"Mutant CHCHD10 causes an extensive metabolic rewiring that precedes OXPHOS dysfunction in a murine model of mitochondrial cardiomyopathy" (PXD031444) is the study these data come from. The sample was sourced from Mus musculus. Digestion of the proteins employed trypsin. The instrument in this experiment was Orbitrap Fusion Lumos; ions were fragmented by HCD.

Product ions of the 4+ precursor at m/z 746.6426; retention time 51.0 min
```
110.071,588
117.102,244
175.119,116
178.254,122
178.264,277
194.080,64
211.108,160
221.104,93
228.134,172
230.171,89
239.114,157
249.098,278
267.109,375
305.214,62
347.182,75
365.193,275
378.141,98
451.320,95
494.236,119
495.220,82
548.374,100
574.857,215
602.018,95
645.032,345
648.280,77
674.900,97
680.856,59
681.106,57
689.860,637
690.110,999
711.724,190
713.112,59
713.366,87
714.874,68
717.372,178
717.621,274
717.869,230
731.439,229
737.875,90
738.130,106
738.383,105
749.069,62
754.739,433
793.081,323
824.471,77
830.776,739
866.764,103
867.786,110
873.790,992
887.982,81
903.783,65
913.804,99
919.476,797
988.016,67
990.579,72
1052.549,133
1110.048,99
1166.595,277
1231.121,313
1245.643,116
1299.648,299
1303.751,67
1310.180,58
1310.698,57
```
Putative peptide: VQHELDEAEERADIAESQVNK(+304.21)LR - almost certain, 99%
Modifications: a TMTpro tag on K21; Molecular formula: C119[13C]7H208N36[15N]2O45; Error: +2.7 ppm; Matched intensity: 65%; Precursor neutral mass: 2982.541 Da
What each peak is:
m/z 690.110: y21^4+ iso1
m/z 873.790: y20^3+
m/z 919.476: y21^3+
m/z 830.776: y19^3+
m/z 689.860: y21^4+
m/z 110.071: imm(H)
m/z 754.739: y17^3+
m/z 267.109: HE internal
m/z 645.032: y14^3+
m/z 793.081: y18^3+
m/z 249.098: HE-H2O internal
m/z 365.193: b3
m/z 731.439: y10^2+
m/z 574.857: y7^2+
m/z 711.724: y16^3+
m/z 228.134: b2
m/z 211.108: b2-NH3
m/z 239.114: HE-CO internal
m/z 494.236: b4
m/z 175.119: y1
m/z 674.900: y9^2+
m/z 602.018: y13^3+
m/z 495.220: HELD internal
m/z 824.471: y12^2+
m/z 347.182: b3-H2O
m/z 305.214: whole tag
m/z 1310.180: y20^2+